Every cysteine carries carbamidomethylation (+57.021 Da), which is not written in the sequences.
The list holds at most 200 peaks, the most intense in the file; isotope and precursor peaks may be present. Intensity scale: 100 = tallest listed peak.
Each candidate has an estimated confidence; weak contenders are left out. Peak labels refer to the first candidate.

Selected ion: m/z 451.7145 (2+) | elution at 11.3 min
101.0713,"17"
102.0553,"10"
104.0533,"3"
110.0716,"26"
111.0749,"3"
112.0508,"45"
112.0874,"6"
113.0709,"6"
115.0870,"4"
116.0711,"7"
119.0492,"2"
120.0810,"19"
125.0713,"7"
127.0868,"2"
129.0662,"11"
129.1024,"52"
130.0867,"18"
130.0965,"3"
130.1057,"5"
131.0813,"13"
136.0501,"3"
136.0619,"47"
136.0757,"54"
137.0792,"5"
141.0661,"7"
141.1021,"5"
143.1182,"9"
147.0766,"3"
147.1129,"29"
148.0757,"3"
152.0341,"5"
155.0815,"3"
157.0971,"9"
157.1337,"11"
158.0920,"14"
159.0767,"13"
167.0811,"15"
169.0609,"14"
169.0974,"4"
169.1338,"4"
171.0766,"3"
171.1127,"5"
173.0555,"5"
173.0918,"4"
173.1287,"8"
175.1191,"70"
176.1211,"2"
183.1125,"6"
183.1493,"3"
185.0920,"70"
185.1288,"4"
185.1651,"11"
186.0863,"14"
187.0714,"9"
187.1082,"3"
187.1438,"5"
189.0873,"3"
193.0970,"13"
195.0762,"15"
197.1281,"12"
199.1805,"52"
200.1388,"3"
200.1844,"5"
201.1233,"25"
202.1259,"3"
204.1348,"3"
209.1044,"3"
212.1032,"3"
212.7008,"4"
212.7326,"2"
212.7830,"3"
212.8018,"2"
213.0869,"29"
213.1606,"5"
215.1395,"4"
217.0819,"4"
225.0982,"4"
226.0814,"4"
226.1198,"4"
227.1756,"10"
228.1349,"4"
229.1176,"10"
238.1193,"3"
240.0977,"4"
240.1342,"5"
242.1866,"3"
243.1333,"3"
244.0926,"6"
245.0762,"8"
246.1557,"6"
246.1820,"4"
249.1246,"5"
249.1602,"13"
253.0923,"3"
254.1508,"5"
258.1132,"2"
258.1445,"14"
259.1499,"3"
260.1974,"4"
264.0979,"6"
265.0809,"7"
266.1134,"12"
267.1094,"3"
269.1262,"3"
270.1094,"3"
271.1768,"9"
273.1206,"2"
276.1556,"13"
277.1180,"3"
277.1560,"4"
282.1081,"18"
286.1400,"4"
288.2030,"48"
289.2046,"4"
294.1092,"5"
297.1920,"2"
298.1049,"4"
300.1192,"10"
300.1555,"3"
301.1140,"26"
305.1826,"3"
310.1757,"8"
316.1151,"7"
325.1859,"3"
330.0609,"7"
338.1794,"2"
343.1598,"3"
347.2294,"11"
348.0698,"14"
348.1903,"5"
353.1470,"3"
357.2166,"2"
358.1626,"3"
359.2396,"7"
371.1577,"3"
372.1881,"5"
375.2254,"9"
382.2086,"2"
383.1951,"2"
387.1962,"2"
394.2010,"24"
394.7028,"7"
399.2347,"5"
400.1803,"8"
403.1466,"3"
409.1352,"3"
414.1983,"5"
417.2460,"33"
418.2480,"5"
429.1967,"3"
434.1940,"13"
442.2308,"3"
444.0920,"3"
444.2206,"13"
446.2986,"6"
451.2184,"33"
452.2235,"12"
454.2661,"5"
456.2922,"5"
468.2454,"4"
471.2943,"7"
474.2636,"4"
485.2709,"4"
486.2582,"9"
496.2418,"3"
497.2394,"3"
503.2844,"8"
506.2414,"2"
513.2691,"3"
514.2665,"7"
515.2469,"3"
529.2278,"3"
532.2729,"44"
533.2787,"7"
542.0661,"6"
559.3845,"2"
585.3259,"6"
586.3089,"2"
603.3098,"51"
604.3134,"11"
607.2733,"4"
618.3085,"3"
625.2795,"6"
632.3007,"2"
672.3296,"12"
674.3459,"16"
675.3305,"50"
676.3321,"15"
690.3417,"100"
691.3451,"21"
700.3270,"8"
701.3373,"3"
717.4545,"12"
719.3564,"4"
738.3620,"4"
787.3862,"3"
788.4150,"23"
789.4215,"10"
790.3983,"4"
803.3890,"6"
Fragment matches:
175.12,y1 +R
288.20,y2 +L
417.25,y3 +E
532.27,y4 +D
603.31,y5 +A
690.34,y6 +S
394.20,y7^2 +P
213.09,b2 +DP
300.12,b3 +S
371.16,b4 +A
158.09,y1-NH3
271.18,y2-NH3
399.23,y3-H2O
514.27,y4-H2O
515.25,y4-NH3
672.33,y6-H2O
195.08,b2-H2O
282.11,b3-H2O
353.15,b4-H2O
185.09,a2
343.16,a4
298.10,int ADE-H2O
316.12,int ADE
358.16,int DEL
403.15,int SADE
429.20,int ADEL
102.06,imm. E
112.09,imm. R-NH3
176.12,y1 isotope
289.20,y2 isotope
394.70,y7^2 isotope
418.25,y3 isotope
533.28,y4 isotope
604.31,y5 isotope
691.35,y6 isotope
Leading candidate: DPSADELR, very strong, 99%
Calculated monoisotopic mass: 901.4141 Da
Error: +0.4 ppm
Matched intensity: 33%
Cleavages seen: 7 of 7
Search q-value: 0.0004
Termini: one end was not made by the enzyme
Order not fixed by the main ion series: none

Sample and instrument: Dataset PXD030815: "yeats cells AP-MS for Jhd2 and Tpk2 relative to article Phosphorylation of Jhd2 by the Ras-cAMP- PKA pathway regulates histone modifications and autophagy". Source species: Saccharomyces cerevisiae. The protease here was trypsin. Recorded with HCD fragmentation (instrument: Q Exactive HF).